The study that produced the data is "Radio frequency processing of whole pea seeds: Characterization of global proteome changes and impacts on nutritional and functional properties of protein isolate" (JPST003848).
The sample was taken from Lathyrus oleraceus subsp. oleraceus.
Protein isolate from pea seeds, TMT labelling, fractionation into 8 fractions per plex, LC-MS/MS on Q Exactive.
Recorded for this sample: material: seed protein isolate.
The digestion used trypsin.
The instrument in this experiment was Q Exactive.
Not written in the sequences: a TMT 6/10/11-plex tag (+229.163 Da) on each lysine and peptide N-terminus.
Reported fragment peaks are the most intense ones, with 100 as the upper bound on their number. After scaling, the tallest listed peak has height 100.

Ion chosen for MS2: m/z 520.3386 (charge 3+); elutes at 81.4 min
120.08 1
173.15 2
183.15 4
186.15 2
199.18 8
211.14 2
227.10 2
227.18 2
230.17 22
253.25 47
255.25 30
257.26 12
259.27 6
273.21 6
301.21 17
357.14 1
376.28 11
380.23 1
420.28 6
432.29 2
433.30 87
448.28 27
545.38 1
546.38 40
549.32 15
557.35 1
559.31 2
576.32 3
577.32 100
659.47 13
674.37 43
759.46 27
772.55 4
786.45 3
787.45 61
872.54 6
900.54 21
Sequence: AFEPILLLGK (99%)
PTMs: only the fixed ones
Error: +2.5 ppm
Bond coverage: 9 of 9
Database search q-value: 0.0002
From protein: 40S ribosomal protein S16 (KIW84_010238, A0A9D4YMT2)
Measured neutral mass: 1557.994 Da
Residues the ladder does not order: none
Peaks accounted for: {"y1+": 376.28, "y2+": 433.30, "y3+": 546.38, "y4+": 659.47, "y5+": 772.55, "b1+": 301.21, "b2+": 448.28, "b3+": 577.32, "b4+": 674.37, "b5+": 787.45, "b6+": 900.54, "b3-H2O+": 559.31, "a1+": 273.21, "a2+": 420.28, "a3+": 549.32, "a5+": 759.46, "a6+": 872.54, "internal PI-CO": 183.15, "internal IL-CO": 199.18, "internal PI": 211.14, "internal EP": 227.10, "internal IL": 227.18, "immonium F": 120.08, "tag ion": 230.17}